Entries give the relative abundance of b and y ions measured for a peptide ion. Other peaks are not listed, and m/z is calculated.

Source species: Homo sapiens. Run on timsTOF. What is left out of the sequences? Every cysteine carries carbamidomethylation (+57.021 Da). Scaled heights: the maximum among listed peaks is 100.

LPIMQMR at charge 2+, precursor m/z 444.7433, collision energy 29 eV
mz:306.159 int:37 y(2),
mz:434.218 int:63 y(3),
mz:565.258 int:100 y(4),
mz:678.343 int:32 y(5),
mz:775.395 int:64 y(6)

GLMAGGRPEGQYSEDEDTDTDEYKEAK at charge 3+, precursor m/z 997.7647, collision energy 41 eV
mz:475.287 int:100 y(4),
mz:527.759 int:64 b(11)(2+),
mz:643.334 int:73 b(7),
mz:767.393 int:50 y(6),
mz:779.823 int:53 y(13)(2+),
mz:839.362 int:77 b(16)(2+),
mz:869.430 int:76 b(9),
mz:882.420 int:46 y(7),
mz:1054.510 int:50 b(11),
mz:1061.932 int:64 y(18)(2+),
mz:1310.052 int:56 y(23)(2+)

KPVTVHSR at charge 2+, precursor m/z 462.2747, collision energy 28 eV
mz:226.155 int:6 b(2),
mz:262.151 int:6 y(2),
mz:325.223 int:8 b(3),
mz:399.210 int:21 y(3),
mz:426.271 int:8 b(4),
mz:498.278 int:22 y(4),
mz:525.340 int:6 b(5),
mz:599.326 int:81 y(5),
mz:662.398 int:5 b(6),
mz:698.394 int:44 y(6),
mz:749.430 int:5 b(7),
mz:795.447 int:100 y(7)

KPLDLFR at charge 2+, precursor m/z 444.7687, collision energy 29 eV
mz:322.187 int:28 y(2),
mz:435.271 int:55 y(3),
mz:454.266 int:25 b(4),
mz:550.298 int:28 y(4),
mz:663.382 int:54 y(5),
mz:714.419 int:30 b(6),
mz:760.435 int:100 y(6)

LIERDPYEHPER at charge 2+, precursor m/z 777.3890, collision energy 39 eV
mz:538.273 int:53 y(4),
mz:627.346 int:100 b(5),
mz:830.379 int:23 y(6),
mz:927.432 int:83 y(7),
mz:1016.505 int:43 b(8),
mz:1042.459 int:59 y(8)

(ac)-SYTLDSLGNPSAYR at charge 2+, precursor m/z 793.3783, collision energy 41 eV
mz:175.119 int:32 y(1),
mz:293.113 int:43 b(2),
mz:338.182 int:15 y(2),
mz:394.161 int:33 b(3),
mz:409.219 int:21 y(3),
mz:496.251 int:19 y(4),
mz:507.245 int:37 b(4),
mz:593.304 int:56 y(5),
mz:622.272 int:55 b(5),
mz:707.347 int:25 y(6),
mz:709.304 int:11 b(6),
mz:764.369 int:100 y(7),
mz:822.388 int:22 b(7),
mz:877.453 int:41 y(8),
mz:879.409 int:11 b(8),
mz:964.485 int:23 y(9),
mz:1079.512 int:51 y(10),
mz:1090.505 int:5 b(10),
mz:1192.596 int:26 y(11)

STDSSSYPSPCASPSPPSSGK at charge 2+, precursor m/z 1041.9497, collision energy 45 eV
mz:291.166 int:91 y(3),
mz:391.146 int:72 b(4),
mz:475.251 int:64 y(5),
mz:572.304 int:100 y(6),
mz:659.336 int:81 y(7),
mz:728.273 int:67 b(7),
mz:756.389 int:86 y(8),
mz:843.421 int:55 y(9),
mz:912.358 int:40 b(9),
mz:1171.541 int:59 y(12),
mz:1240.479 int:56 b(12),
mz:1327.511 int:81 b(13),
mz:1355.626 int:47 y(14),
mz:1518.689 int:73 y(15)

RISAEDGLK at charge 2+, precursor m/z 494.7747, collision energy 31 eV
mz:260.197 int:71 y(2),
mz:557.304 int:31 b(5),
mz:561.288 int:78 y(5),
mz:632.325 int:72 y(6),
mz:672.331 int:69 b(6),
mz:729.353 int:100 b(7),
mz:832.441 int:42 y(8),
mz:842.437 int:36 b(8)

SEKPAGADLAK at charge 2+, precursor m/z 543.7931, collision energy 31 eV
mz:331.234 int:54 y(3),
mz:641.325 int:7 b(7),
mz:645.357 int:16 y(7),
mz:742.409 int:76 y(8),
mz:756.352 int:100 b(8),
mz:869.436 int:38 b(9),
mz:870.504 int:12 y(9),
mz:940.473 int:54 b(10)

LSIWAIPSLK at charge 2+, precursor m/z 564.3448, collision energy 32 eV
mz:444.282 int:100 y(4),
mz:500.287 int:82 b(4),
mz:557.366 int:28 y(5),
mz:628.403 int:81 y(6),
mz:814.482 int:84 y(7),
mz:927.566 int:67 y(8)

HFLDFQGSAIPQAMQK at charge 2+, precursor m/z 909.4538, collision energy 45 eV
mz:285.135 int:100 b(2),
mz:398.219 int:62 b(3),
mz:406.212 int:61 y(3),
mz:477.249 int:31 y(4),
mz:513.246 int:17 b(4),
mz:605.308 int:54 y(5),
mz:660.314 int:32 b(5),
mz:702.360 int:57 y(6),
mz:788.373 int:37 b(6),
mz:815.444 int:7 y(7),
mz:845.394 int:23 b(7),
mz:886.482 int:43 y(8),
mz:973.514 int:62 y(9),
mz:1003.463 int:30 b(9),
mz:1030.535 int:32 y(10),
mz:1116.547 int:28 b(10),
mz:1305.662 int:19 y(12),
mz:1420.689 int:52 y(13),
mz:1533.773 int:22 y(14)